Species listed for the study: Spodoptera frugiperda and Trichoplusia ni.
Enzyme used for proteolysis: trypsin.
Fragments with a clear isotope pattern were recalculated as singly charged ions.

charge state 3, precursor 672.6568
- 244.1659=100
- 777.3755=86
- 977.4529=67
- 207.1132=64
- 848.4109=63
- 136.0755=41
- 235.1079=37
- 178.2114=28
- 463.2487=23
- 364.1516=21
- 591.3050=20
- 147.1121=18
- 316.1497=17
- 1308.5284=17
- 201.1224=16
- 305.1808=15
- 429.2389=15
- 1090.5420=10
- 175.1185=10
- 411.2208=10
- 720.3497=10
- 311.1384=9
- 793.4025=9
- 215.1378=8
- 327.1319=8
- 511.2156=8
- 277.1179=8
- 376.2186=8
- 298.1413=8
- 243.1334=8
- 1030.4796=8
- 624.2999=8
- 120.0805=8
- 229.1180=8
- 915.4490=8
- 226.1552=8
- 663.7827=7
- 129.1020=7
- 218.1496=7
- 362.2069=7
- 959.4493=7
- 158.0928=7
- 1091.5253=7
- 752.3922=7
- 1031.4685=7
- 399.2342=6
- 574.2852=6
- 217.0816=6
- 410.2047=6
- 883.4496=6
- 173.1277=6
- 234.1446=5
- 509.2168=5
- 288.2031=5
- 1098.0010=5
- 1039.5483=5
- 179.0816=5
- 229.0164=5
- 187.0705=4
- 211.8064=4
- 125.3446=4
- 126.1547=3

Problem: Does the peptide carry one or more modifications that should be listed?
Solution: No, none.

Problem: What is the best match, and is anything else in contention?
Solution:
- AYEFINSTLEAGEQSASAK (99%)

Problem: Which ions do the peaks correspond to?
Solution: y8 (777.38) | y10 (977.45) | a2 (207.11) | y9 (848.41) | immonium Y (136.08) | b2 (235.11) | y5 (463.25) | b3 (364.15) | y6 (591.31) | y1 (147.11) | y2-NH3 (201.12) | y3 (305.18) | y11 (1090.54) | y7 (720.35) | int TL (215.14) | b4 (511.22) | int EF (277.12) | y4 (376.22) | int LE (243.13) | b5 (624.30) | immonium F (120.08) | y1-H2O (129.10) | y2 (218.15) | y10-H2O (959.45) | y6-NH3 (574.29) | int GE (187.07)